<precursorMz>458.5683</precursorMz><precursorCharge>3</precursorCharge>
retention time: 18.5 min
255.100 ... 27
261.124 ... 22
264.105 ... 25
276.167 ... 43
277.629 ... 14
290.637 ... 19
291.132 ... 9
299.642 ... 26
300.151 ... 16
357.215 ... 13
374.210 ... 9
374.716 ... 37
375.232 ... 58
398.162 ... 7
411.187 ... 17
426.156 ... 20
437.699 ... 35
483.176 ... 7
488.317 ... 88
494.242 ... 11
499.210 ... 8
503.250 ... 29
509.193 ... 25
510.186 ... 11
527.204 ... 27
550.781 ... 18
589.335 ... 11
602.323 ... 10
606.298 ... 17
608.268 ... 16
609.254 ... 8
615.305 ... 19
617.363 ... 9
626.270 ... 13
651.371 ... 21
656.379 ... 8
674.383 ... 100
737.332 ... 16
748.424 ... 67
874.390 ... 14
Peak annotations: 651.371 = y5, 748.424 = y6 +P, 374.716 = y6++, 426.156 = b4, 527.204 = b5 +T, 264.105 = b5++, 626.270 = b6 +V, 357.215 = y3-H2O, 509.193 = b5-H2O, 255.100 = b5-H2O++, 398.162 = a4, 499.210 = a5, 374.210 = PYI internal, 503.250 = PYIE internal, 602.323 = PYIEV internal
Peptide matches:
#1 C(cam)GAHTVPYIEVK (0.90)
Modified residues: carbamidomethylation on C1
Precursor error: +1.6 ppm
Matched intensity: 36%
Bonds covered: 4 of 11
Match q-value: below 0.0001
Taxon: Myxococcus xanthus
Neutral mass: 1372.683 Da
Stretches of unproven order: C1-H4, Y8-K12

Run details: The sample derives from Myxococcus xanthus DK 1622. Recorded for this sample: strain: DK1622 background; material: cells. Cleaved with trypsin. The peptide ions were fragmented by HCD; the mass spectrometer was Orbitrap Exploris 480.